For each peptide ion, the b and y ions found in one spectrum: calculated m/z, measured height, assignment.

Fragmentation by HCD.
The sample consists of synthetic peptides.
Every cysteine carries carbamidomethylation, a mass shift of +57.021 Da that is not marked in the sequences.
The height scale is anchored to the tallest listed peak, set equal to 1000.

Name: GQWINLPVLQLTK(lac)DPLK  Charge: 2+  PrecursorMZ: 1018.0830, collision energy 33
147.113, 65 <y(1)>
186.087, 333 <b(2)>
260.197, 18 <y(2)>
357.250, 229 <y(3)>
372.167, 335 <b(3)>
472.277, 82 <y(4)>
485.251, 64 <b(4)>
599.294, 86 <b(5)>
672.393, 77 <y(5)>
712.378, 146 <b(6)>
773.440, 185 <y(6)>
886.524, 124 <y(7)>
908.499, 27 <b(8)>
1014.583, 96 <y(8)>
1127.667, 133 <y(9)>
1226.735, 43 <y(10)>
1323.788, 1000 <y(11)>
1436.872, 122 <y(12)>
1550.915, 228 <y(13)>
1663.999, 57 <y(14)>

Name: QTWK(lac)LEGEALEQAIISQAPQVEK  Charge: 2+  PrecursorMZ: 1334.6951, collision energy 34
147.113, 106 <y(1)>
230.114, 106 <b(2)>
375.224, 62 <y(3)>
416.193, 201 <b(3)>
503.282, 59 <y(4)>
600.335, 1000 <y(5)>
616.309, 104 <b(4)>
671.372, 314 <y(6)>
799.431, 96 <y(7)>
858.436, 65 <b(6)>
886.463, 349 <y(8)>
999.547, 198 <y(9)>
1112.631, 85 <y(10)>
1183.668, 70 <y(11)>
1939.997, 69 <y(18)>

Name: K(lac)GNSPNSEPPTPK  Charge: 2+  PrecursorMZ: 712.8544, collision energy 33
147.113, 271 <y(1)>
244.166, 379 <y(2)>
258.145, 451 <b(2)>
372.188, 208 <b(3)>
442.266, 52 <y(4)>
459.220, 215 <b(4)>
483.748, 68 <y(9) 2+>
539.319, 1000 <y(5)>
668.361, 39 <y(6)>
755.393, 65 <y(7)>
886.390, 93 <b(8)>
966.489, 665 <y(9)>
1053.521, 184 <y(10)>
1167.564, 104 <y(11)>
1224.585, 55 <y(12)>

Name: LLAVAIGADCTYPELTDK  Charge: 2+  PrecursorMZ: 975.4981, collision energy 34
147.113, 93 <y(1)>
227.175, 469 <b(2)>
262.140, 53 <y(2)>
298.213, 576 <b(3)>
363.187, 116 <y(3)>
397.281, 146 <b(4)>
468.318, 204 <b(5)>
476.271, 121 <y(4)>
581.402, 24 <b(6)>
605.314, 28 <y(5)>
702.367, 1000 <y(6)>
865.430, 191 <y(7)>
966.478, 89 <y(8)>
1126.509, 109 <y(9)>
1241.535, 99 <y(10)>
1248.629, 40 <b(12)>
1312.573, 99 <y(11)>
1369.594, 514 <y(12)>
1482.678, 143 <y(13)>
1553.715, 158 <y(14)>
1652.784, 28 <y(15)>

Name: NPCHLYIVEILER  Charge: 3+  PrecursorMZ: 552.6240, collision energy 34
175.119, 293 <y(1)>
209.126, 22 <y(3) 2+>
212.103, 26 <b(2)>
304.162, 136 <y(2)>
311.642, 35 <b(5) 2+>
393.174, 104 <b(6) 2+>
417.246, 392 <y(3)>
449.716, 55 <b(7) 2+>
509.193, 120 <b(4)>
530.330, 580 <y(4)>
622.277, 276 <b(5)>
659.372, 1000 <y(5)>
758.441, 686 <y(6)>
785.340, 410 <b(6)>
871.525, 186 <y(7)>
898.424, 233 <b(7)>
997.492, 40 <b(8)>
1034.588, 76 <y(8)>
1126.535, 33 <b(9)>
1147.672, 26 <y(9)>